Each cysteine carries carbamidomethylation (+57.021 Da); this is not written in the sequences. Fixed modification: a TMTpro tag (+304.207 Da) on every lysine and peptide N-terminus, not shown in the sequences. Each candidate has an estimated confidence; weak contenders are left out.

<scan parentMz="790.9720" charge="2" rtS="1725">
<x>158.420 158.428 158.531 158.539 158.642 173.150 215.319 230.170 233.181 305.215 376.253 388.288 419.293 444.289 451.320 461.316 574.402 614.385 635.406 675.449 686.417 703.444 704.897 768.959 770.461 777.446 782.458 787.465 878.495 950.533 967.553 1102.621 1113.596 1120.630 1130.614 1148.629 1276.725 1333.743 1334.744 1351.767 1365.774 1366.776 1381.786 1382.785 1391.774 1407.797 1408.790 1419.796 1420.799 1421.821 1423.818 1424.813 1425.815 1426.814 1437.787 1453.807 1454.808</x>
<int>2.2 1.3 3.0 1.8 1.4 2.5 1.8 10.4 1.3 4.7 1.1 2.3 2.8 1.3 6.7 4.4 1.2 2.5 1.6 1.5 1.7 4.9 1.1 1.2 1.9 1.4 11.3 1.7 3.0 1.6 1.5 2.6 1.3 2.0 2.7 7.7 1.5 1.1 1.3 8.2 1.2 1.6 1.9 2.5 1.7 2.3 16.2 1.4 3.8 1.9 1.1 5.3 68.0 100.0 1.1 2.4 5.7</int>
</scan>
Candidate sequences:
- RLETYYK, high, 99%
Formula: C61[13C]14H119N13[15N]4O19 | Precursor error: +4.8 ppm | Cleavages seen: 6 of 6 | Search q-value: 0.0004 | Taxon: Homo sapiens
Peak assignments: p-NH3^2+ 782.458, y1 451.320, b3 703.444, cleaved tag 305.215, b1 461.316, y4 878.495, b6 1130.614, y6-H2O 1102.621, y2 614.385, y6 1120.630, b4-NH3 787.465, b3-NH3 686.417, b5-NH3 950.533, b5 967.553, a3 675.449, y3 777.446, b6-NH3 1113.596, b2 574.402

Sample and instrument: The sample material stems from Homo sapiens. Sample details: material: cells; health: childhood B cell precursor acute lymphoblastic leukemia; extract: soluble protein after heat treatment; fraction: 56. For digestion, trypsin was used. Note that the data were acquired on Q Exactive HF with HCD fragmentation.